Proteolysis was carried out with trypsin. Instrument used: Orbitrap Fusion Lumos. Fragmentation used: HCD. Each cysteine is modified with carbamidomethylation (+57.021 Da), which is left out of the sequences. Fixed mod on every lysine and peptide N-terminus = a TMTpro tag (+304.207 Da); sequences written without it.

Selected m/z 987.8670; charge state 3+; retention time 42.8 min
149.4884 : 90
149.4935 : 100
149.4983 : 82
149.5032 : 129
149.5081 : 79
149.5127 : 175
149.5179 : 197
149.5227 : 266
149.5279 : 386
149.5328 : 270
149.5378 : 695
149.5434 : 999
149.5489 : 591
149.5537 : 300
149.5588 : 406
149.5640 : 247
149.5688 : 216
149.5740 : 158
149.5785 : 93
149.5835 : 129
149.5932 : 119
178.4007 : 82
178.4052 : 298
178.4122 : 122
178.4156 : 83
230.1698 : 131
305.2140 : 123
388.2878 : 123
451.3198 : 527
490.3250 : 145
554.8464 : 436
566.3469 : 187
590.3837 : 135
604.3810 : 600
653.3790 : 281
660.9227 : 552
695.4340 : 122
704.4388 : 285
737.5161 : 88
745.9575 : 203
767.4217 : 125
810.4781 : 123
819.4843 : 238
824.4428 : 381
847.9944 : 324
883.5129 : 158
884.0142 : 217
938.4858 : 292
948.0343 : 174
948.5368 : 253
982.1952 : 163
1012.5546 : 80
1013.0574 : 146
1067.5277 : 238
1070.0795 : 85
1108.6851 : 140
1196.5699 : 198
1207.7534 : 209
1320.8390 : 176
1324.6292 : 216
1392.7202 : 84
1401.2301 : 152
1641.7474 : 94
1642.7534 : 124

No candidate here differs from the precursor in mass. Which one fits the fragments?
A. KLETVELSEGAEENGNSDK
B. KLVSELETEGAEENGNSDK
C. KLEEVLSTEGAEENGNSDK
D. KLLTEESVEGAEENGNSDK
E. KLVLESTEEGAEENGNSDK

C, namely KLEEVLSTEGAEENGNSDK. The b and y ions that match come to 17 for A, 16 for B, 24 for C, 15 for D and 15 for E.

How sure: firm
Matched peaks: 305.2140 is tag ion | 451.3198 is y1 | 490.3250 is b3 2+ | 554.8464 is b4 2+ | 566.3469 is y2 | 604.3810 is b5 2+ | 653.3790 is y3 | 660.9227 is b6 2+ | 695.4340 is b7-H2O 2+ | 704.4388 is b7 2+ | 737.5161 is b1 | 745.9575 is b8-H2O 2+ | 767.4217 is y4 | 810.4781 is b9-H2O 2+ | 819.4843 is b9 2+ | 824.4428 is y5 | 847.9944 is b10 2+ | 883.5129 is b11 2+ | 884.0142 is b11 2+ iso1 | 938.4858 is y6 | 948.0343 is b12 2+ | 948.5368 is b12 2+ iso1 | 982.1952 is p-NH3 3+ | 1012.5546 is b13 2+ | 1013.0574 is b13 2+ iso1 | 1067.5277 is y7 | 1108.6851 is b4 | 1196.5699 is y8 | 1207.7534 is b5 | 1320.8390 is b6 | 1324.6292 is y10 | 1641.7474 is y13 | 1642.7534 is y13 iso1